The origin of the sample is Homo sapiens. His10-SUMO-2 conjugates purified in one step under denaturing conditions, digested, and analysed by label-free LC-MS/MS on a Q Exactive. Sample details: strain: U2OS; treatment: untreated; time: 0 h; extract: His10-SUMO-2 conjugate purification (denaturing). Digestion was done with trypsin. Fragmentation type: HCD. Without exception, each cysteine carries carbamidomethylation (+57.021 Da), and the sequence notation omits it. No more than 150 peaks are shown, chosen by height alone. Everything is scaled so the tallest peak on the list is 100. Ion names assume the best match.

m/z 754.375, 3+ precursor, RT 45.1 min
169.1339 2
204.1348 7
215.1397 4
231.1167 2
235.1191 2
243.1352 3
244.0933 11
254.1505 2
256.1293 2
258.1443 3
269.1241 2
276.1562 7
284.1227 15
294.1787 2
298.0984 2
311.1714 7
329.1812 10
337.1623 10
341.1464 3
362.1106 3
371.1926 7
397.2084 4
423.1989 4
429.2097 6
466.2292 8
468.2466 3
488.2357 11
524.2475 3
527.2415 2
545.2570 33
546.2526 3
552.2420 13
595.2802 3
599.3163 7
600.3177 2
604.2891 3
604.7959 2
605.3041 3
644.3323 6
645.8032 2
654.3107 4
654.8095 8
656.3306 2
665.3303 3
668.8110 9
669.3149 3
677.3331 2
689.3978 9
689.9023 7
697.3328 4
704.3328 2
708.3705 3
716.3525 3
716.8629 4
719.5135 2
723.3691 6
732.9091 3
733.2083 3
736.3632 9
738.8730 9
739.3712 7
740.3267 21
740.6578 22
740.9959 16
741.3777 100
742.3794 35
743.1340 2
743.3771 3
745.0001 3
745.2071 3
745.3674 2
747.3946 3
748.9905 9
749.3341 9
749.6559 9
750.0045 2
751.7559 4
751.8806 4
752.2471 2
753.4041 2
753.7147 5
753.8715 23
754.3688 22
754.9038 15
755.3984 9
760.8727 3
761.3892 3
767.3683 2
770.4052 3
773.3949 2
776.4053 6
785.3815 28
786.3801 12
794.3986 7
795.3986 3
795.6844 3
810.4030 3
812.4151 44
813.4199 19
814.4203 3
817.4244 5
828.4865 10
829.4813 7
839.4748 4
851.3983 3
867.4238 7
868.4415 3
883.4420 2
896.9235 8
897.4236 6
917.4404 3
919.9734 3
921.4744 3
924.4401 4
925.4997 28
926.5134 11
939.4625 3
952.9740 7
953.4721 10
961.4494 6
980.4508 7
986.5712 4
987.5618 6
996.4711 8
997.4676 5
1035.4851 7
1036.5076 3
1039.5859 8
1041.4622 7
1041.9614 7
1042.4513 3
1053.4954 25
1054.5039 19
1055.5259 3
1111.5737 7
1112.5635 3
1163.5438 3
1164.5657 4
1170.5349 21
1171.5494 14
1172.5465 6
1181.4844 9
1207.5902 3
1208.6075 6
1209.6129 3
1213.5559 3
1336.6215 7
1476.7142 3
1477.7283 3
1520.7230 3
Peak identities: 741.3777 is y7, 812.4151 is y8, 742.3794 is y7 M+1, 545.2570 is y5, 785.3815 is b9, 925.4997 is y9, 1053.4954 is b13, 754.3688 is precursor+++, 1054.5039 is b13 M+1, 813.4199 is y8 M+1, 284.1227 is int(GEP), 786.3801 is b9 M+1, 244.0933 is b3, 488.2357 is y4, 953.4721 is y21++ M+1, 738.8730 is y16++, 668.8110 is b16++, 996.4711 is b12, 466.2292 is int(PVGPD), 1336.6215 is b16, 371.1926 is y7++, 739.3712 is y16++ M+1, 1111.5737 is y11, 1035.4851 is b13-H2O, 952.9740 is y21++, 276.1562 is y2, 599.3163 is b7, 794.3986 is y8-H2O, 1208.6075 is y12, 723.3691 is y7-H2O, 644.3323 is y6, 997.4676 is b12 M+1, 397.2084 is int(PGEL), 215.1397 is int(EL-CO), 423.1989 is int(PGGGPG), 939.4625 is b11, 604.2891 is b15++, 669.3149 is b16++ M+1, 243.1352 is int(EL), 258.1443 is y2-H2O, 716.3525 is b17-H2O++, 795.3986 is y8-H2O M+1, 341.1464 is int(GEPG), 743.3771 is y7 M+2, 814.4203 is y8 M+2, 760.8727 is b18++, 1209.6129 is y12 M+1, 468.2466 is int(PGELA), 1520.7230 is b18, 595.2802 is b15-H2O++, 656.3306 is b8, 269.1241 is int(PGGG), 604.7959 is b15++ M+1, 767.3683 is b9-H2O, 254.1505 is int(PVG), 600.3177 is b7 M+1, 527.2415 is y5-H2O
Best candidate: ADGLGGKGEPGGGPGELAPVGPDEK (confidence 99%)
Modified residues: none; Formula: C96H153N27O36; Calculated mass: 2260.0972 Da; Explained intensity: 53%; Cleavages seen: 17 of 24; Protein: Forkhead box protein G1 (FOXG1, P55316); Position in protein: 121-145; Measured neutral mass: 2260.103 Da; Order taken from the database: A1-G3, G5-K7, P10-G11, P22-D23, E24-K25